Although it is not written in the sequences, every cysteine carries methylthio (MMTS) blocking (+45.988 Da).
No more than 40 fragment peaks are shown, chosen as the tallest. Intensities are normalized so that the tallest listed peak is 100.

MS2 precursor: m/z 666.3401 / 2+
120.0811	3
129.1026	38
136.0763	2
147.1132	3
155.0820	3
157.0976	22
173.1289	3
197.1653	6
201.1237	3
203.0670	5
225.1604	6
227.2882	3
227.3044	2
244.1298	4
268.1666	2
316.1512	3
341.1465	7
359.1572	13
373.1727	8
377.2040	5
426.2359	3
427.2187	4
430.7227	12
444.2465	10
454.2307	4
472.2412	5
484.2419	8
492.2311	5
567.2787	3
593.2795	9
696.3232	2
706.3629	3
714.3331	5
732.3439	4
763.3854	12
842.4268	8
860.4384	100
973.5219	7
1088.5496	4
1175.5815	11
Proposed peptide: GVSDLPGLTDTEK
Match confidence: 0.99
Precursor error: +3.0 ppm
Intensity explained: 84%
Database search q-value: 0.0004
From protein: Small ribosomal subunit protein eS6y (RPS6B, P51430)
Precursor neutral mass: 1330.666 Da
Residues the ladder does not order: G1-V2, T11-E12
Ion assignments: 147.11 y1, 377.20 y3, 492.23 y4, 593.28 y5, 706.36 y6, 763.39 y7, 860.44 y8, 430.72 y8²⁺, 973.52 y9, 1088.55 y10, 1175.58 y11, 157.10 b2, 244.13 b3, 359.16 b4, 472.24 b5, 842.43 y8-H2O, 341.15 b4-H2O, 454.23 b5-H2O, 129.10 a2, 444.25 a5, 155.08 internal PG, 203.07 internal SD, 268.17 internal LPG, 316.15 internal SDL, 484.24 internal PGLTD

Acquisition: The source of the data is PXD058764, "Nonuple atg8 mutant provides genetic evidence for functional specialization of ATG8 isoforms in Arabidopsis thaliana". Source species: Arabidopsis thaliana. Recorded for this sample: strain: Col-0; material: seedlings, 7-day-old; extract: streptavidin pull-down of biotinylated proteins, on-bead trypsin digest. For digestion, trypsin was used. Acquisition details: instrument Orbitrap Exploris 480, fragmentation HCD.